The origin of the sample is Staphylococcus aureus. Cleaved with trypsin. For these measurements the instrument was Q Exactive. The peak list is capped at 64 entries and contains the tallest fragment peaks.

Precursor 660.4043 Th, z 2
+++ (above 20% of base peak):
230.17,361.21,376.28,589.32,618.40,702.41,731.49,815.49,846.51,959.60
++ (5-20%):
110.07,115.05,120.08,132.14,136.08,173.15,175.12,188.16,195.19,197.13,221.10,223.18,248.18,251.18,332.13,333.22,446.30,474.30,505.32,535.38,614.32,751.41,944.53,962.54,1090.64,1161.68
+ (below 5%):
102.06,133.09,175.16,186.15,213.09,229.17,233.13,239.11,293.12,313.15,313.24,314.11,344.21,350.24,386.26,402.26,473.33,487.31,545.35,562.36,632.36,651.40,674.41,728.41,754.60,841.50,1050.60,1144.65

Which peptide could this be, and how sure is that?
(+229.16)-MIDIIEK(+229.16) (very high, 99%)

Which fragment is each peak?
E immonium (102.06) | cleaved tag (230.17) | a1 (333.22) | b1 (361.21) | y1 (376.28) | a2 (446.30) | b2 (474.30) | y2-H2O (487.31) | y2 (505.32) | b3 (589.32) | y3 (618.40) | p-H2O++ (651.40) | a4 (674.41) | b4 (702.41) | y4 (731.49) | b5 (815.49) | y5 (846.51) | b6 (944.53) | y6 (959.60)

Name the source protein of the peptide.
Pyrimidine-nucleoside phosphorylase (pdp, Q99SC3), residues 3 to 9.

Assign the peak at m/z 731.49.
The peak at m/z 731.49 is the ion y4, which here means the last 4 residues (IIEK), charge 1+.

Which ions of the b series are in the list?
b1, b2, b3, b4, b5 and b6.

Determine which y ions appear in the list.
y1, y2, y3, y4, y5 and y6.